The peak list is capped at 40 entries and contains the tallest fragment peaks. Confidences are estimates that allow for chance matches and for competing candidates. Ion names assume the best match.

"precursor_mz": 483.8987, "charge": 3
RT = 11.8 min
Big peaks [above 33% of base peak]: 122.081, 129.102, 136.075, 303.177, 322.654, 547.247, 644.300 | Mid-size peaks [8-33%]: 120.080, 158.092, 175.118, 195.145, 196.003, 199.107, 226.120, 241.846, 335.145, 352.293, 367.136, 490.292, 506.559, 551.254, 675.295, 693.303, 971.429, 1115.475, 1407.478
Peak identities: 303.177 [y2], 644.300 [y5], 129.102 [a2], 322.654 [y5(2+)], 547.247 [y4], 175.118 [y1], 675.295 [b7-H2O], 693.303 [b7], 158.092 [y1-NH3]
ID: VGTKCCTLPEDQR
Chance of being right: 90%
Modifications: none; Molecular formula: C58H100N18O21S2; Monoisotopic mass: 1448.6752 Da; Intensity explained: 59%; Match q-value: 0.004; Protein match: Albumin (Alb, P07724); Location: 457-469; Protein's organism: Mus musculus; Observed mass: 1448.674 Da; Order taken from the database: V1-T7, E10-D11

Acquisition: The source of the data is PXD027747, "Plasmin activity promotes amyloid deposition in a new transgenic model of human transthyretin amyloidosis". Taxonomy: Mus musculus. Transgenic mice expressing human transthyretin S52P were seeded with amyloid fibrils to model cardiac ATTR amyloidosis. Amyloid deposits in heart and tongue were microdissected and analysed by proteomics, and alpha2-antiplasmin knockout was tested for effect on amyloid deposition. Peptides were generated by digestion with trypsin. Fragmentation was carried out by HCD, with Q Exactive as the instrument.